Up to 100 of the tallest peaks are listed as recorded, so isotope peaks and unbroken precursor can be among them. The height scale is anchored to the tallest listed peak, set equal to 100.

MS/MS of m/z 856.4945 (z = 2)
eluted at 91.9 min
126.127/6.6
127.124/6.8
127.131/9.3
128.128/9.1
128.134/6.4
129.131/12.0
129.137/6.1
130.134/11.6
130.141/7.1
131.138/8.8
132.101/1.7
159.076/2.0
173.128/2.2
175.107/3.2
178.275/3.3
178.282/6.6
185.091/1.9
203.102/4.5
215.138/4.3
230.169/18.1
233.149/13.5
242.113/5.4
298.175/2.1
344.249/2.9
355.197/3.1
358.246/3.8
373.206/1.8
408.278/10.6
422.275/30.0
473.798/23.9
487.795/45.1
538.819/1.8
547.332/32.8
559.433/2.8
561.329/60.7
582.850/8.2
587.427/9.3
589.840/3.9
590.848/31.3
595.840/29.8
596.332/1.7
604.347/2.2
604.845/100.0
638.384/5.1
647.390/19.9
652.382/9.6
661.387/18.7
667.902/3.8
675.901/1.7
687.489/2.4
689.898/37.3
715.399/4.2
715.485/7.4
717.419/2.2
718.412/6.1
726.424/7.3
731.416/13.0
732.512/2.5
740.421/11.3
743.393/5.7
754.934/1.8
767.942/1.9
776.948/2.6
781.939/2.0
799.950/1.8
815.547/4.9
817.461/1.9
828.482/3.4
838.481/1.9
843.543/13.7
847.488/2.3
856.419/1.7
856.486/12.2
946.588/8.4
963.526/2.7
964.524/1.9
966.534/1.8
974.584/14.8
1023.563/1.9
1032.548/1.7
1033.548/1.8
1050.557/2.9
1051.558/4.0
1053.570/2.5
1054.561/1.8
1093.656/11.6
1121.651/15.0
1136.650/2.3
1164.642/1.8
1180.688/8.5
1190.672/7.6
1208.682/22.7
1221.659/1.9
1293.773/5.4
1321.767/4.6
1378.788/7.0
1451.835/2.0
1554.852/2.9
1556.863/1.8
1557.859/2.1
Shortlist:
#1 (tmt)-K(tmt)QQMFSIGTTL, firm
PTMs: a TMT 6/10/11-plex tag on the N-terminus and a TMT 6/10/11-plex tag on K1 | Chemical formula: C71[13C]8H132N16[15N]2O21S | Share of listed intensity explained: 62% | Cleavages seen: 10 of 10 | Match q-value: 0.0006 | Source protein: Complement component 4 binding protein alpha (LOC100855476, A0A8C0YYV5) | Residues: 327-337 | Precursor neutral mass: 1710.974 Da | Specificity: one end was not made by the enzyme | Order not shown by the fragments: none
Assigned peaks:
mz,ion
132.10,y1
233.15,y2
587.43,b1
715.49,b2
843.54,b3
974.58,b4
1121.65,b5
561.33,b5^2
1208.68,b6
604.85,b6^2
1321.77,b7
661.39,b7^2
1378.79,b8
689.90,b8^2
740.42,b9^2
215.14,y2-H2O
373.21,y4-H2O
1190.67,b6-H2O
595.84,b6-H2O^2
596.33,b6-NH3^2
652.38,b7-H2O^2
731.42,b9-H2O^2
781.94,b10-H2O^2
559.43,a1
687.49,a2
815.55,a3
946.59,a4
1093.66,a5
1180.69,a6
1293.77,a7
847.49,prec-H2O^2
159.08,internal GT
175.11,internal TT-CO
185.09,internal TT-H2O
203.10,internal TT
230.17,whole tag
126.13,reporter ion
127.12,reporter ion
127.13,reporter ion
128.13,reporter ion
128.13,reporter ion
129.13,reporter ion
129.14,reporter ion
130.13,reporter ion
130.14,reporter ion
131.14,reporter ion

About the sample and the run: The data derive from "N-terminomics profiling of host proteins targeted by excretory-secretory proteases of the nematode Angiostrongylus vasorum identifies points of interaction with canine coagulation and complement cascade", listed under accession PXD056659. Species listed for the study: Canis lupus familiaris and Angiostrongylus vasorum. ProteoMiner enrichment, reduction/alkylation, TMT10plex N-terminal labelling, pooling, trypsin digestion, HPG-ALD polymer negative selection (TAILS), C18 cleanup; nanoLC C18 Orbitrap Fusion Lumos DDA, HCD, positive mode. Experimental condition: material: serum; health: healthy; tmt channels: Angiostrongylus vasorum ESP-treated and PBS control, 5 dogs each; extract: post-polymer N-terminal peptides (TAILS). Digestion enzyme: trypsin. Mass spectrometer: Orbitrap Fusion Lumos. Fragmentation method: HCD.